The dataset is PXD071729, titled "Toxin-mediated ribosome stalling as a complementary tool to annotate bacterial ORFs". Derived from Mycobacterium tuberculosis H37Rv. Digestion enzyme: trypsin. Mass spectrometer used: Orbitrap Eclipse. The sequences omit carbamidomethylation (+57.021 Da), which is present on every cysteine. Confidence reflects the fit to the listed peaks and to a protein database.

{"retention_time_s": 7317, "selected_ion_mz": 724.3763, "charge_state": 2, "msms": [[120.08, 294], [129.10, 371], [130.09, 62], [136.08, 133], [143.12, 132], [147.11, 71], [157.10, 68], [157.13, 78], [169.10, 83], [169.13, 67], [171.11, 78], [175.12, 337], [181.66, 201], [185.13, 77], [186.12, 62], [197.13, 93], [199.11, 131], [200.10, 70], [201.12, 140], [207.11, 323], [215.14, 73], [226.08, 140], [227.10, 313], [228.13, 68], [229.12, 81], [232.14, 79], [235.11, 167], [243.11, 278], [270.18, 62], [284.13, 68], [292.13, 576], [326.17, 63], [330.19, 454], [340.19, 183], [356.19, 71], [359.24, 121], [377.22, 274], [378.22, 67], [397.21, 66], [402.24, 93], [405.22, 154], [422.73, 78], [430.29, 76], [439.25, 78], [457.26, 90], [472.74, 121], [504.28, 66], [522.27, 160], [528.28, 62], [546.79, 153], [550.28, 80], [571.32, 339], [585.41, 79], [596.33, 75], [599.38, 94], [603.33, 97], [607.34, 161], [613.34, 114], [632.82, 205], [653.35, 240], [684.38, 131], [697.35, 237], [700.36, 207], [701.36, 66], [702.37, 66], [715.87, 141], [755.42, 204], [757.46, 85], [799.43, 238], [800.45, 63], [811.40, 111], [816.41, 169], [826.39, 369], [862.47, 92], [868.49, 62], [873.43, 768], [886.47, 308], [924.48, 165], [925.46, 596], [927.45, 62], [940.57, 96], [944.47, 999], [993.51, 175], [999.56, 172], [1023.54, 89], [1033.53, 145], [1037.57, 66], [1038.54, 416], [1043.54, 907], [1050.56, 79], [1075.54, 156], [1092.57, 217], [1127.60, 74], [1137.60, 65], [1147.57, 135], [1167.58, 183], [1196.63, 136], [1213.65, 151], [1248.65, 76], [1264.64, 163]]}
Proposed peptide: SFGIVAGYGGHGIGR (prob. 99%)
Formula: C65H98N20O18; Calculated monoisotopic mass: 1446.7368 Da; Precursor mass error: +0.9 ppm; Cleavages seen: 11 of 14; Order not fixed by the main ion series: S1-F2, G10-H11, G12-I13
Interpreted peaks: 175.12 (y1+); 232.14 (y2+); 402.24 (y4+); 596.33 (y6+); 653.35 (y7+); 816.41 (y8+); 873.43 (y9+); 944.47 (y10+); 472.74 (y10++); 1043.54 (y11+); 522.27 (y11++); 1213.65 (y13+); 235.11 (b2+); 292.13 (b3+); 405.22 (b4+); 504.28 (b5+); 927.45 (y10-NH3+); 1196.63 (y13-NH3+); 207.11 (a2+); 377.22 (a4+); 715.87 (p-NH3++); 270.18 (int GIV); 120.08 (Imm-F); 136.08 (Imm-Y)
Probably co-isolated: GVADGKPADLVNFSVEPDIAR (3+, m/z 724.04): 157.10 (b2+); 228.13 (b3+); 359.24 (y3+); 571.32 (y5+); 700.36 (y6+); 799.43 (y7+); 811.40 (b9+); 886.47 (y8+); 924.48 (b10+); 1023.54 (b11+); 1033.53 (y9+); 1137.60 (b12+); 1147.57 (y10+)